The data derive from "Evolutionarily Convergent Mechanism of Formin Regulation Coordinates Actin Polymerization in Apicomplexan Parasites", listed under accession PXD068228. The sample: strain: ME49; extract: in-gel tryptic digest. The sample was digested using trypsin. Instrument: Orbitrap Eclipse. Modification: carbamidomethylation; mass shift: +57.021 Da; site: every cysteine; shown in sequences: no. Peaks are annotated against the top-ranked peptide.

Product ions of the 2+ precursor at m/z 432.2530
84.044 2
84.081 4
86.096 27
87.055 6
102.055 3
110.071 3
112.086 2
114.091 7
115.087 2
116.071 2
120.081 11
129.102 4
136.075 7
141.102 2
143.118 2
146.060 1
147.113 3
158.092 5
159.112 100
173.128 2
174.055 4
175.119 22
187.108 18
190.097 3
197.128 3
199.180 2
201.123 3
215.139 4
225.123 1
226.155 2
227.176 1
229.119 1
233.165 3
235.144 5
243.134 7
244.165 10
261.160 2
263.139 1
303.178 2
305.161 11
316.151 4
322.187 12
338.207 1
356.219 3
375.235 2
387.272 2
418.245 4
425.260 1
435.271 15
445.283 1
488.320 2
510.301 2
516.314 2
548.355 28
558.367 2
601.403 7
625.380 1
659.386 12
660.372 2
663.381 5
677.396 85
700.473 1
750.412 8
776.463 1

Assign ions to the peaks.
ion	m/z
y1	175.12
y2	322.19
y3	435.27
y4	548.36
y5	677.40
y6	776.46
b2	187.11
b3	316.15
y1-17	158.09
y2-17	305.16
y3-17	418.25
y5-18	659.39
y5-17	660.37
a2	159.11
LL-28 internal	199.18
VE-28 internal	201.12
EL-28 internal	215.14
EL-18 internal	225.12
LL internal	227.18
VE internal	229.12
LF-28 internal	233.17
EL internal	243.13
LF internal	261.16
ELL-18 internal	338.21
ELL internal	356.22
imm. E-18	84.04
imm. L/I	86.10
imm. E	102.06
imm. R-17	112.09
imm. F	120.08

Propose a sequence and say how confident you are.
1) SVELLFR, 99%